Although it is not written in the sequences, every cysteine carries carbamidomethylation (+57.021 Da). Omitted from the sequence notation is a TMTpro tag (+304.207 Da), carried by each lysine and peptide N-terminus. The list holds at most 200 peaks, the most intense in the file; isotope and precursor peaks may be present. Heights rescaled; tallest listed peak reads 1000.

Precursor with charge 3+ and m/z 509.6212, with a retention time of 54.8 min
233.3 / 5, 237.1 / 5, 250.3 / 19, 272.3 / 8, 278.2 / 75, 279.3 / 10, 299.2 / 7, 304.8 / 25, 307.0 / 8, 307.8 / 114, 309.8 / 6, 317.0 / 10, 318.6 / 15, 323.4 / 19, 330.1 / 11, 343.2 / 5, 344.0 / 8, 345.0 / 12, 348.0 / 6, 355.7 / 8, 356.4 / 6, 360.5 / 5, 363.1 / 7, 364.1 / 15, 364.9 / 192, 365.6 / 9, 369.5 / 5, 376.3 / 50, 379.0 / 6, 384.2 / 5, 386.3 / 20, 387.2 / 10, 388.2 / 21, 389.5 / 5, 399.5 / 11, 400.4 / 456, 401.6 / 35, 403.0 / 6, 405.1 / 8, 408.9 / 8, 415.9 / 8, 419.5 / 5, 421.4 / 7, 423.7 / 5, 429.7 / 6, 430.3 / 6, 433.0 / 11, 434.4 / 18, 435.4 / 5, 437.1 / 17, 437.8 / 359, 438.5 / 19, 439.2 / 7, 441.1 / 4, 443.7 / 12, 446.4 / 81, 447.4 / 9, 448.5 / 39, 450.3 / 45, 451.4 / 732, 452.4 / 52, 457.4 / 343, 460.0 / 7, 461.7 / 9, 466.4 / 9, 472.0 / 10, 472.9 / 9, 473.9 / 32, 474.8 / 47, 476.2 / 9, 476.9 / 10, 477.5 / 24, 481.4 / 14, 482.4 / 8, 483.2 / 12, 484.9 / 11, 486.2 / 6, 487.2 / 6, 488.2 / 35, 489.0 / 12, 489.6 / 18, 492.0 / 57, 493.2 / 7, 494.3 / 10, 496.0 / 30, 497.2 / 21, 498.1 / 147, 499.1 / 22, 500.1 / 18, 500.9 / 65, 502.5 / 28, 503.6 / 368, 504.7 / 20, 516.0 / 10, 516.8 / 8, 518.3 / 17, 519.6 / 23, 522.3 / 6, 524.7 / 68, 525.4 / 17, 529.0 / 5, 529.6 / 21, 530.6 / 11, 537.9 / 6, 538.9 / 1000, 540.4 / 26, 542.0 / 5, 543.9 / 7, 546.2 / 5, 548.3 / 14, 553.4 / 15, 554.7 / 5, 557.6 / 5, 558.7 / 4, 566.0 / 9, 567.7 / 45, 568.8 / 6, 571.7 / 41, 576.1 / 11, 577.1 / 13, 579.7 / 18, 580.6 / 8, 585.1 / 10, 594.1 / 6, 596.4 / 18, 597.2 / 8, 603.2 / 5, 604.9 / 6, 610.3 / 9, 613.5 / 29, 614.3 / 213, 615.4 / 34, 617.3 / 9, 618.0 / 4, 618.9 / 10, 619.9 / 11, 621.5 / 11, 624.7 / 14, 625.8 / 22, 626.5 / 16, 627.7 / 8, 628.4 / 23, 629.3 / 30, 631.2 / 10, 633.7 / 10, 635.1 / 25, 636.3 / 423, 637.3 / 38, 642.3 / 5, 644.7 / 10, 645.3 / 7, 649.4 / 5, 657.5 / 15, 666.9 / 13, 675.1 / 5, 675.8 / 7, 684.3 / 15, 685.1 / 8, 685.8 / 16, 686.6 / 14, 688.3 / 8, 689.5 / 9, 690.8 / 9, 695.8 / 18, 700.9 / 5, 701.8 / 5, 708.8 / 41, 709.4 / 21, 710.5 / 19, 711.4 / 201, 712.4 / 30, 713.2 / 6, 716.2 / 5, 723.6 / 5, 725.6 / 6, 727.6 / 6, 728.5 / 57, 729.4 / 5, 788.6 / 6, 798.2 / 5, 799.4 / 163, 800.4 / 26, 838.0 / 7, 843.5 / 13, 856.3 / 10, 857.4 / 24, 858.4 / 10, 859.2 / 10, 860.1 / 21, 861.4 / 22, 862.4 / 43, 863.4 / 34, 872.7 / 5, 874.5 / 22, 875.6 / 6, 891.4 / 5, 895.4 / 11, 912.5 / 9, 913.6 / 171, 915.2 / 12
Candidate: APYYNYK (0.99)
Theoretical neutral mass: 1525.8426 Da
Error: -0.5 ppm
Explained intensity: 61%
Cleavages seen: 5 of 6
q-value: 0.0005
Protein match: Di-N-acetylchitobiase (CTBS, Q01459)
Neutral mass: 1525.842 Da
Order taken from the database: P2-Y3
Fragment assignments: 307.8 [y2(2+)], 364.9 [y3(2+)], 376.3 [b1], 400.4 [b4(2+)], 446.4 [y4(2+)], 451.4 [y1], 452.4 [y1 isotope], 457.4 [b5(2+)], 503.6 [prec-H2O(3+)], 538.9 [b6(2+)], 614.3 [y2], 615.4 [y2 isotope], 636.3 [b3], 637.3 [b3 isotope], 711.4 [y3-NH3], 712.4 [y3-NH3 isotope], 728.5 [y3], 729.4 [y3 isotope], 799.4 [b4], 800.4 [b4 isotope], 913.6 [b5]

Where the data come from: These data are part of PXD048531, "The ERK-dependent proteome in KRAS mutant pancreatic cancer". Organism: Homo sapiens. Proteolysis was carried out with trypsin. Recorded with CID fragmentation (instrument: Orbitrap Fusion Lumos). MS2 resolution: low (0.5 m/z tolerance).